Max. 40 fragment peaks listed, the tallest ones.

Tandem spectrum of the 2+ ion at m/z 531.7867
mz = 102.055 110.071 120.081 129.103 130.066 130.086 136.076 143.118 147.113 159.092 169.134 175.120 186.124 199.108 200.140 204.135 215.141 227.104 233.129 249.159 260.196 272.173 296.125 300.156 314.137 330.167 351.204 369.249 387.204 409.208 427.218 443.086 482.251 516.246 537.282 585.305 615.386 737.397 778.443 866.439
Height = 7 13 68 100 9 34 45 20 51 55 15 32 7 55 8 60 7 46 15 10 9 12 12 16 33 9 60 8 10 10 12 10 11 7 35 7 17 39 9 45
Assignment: VPESIWFGK
Reliability: almost certain, 99%
Monoisotopic mass: 1061.5546 Da; Precursor error: +4.0 ppm; Share of listed intensity explained: 75%; Stretches of unproven order: S4-I5
Annotated peaks:
ion	m/z
immonium E	102.055
immonium F	120.081
y1-H2O+	129.103
y1-NH3+	130.086
y1+	147.113
immonium W	159.092
a2+	169.134
y2-H2O+	186.124
PE-CO internal	199.108
y2+	204.135
PE internal	227.104
PES-H2O internal	296.125
PES internal	314.137
ESI internal	330.167
y3+	351.204
SIW internal	387.204
PESI internal	427.218
y8++	482.251
ESIW internal	516.246
y4+	537.282
y6+	737.397
y7+	866.439

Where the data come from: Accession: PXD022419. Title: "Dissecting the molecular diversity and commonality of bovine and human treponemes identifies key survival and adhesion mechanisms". Recorded for this sample: material: cell pellet. The digest was prepared with trypsin. Spectra from Q Exactive.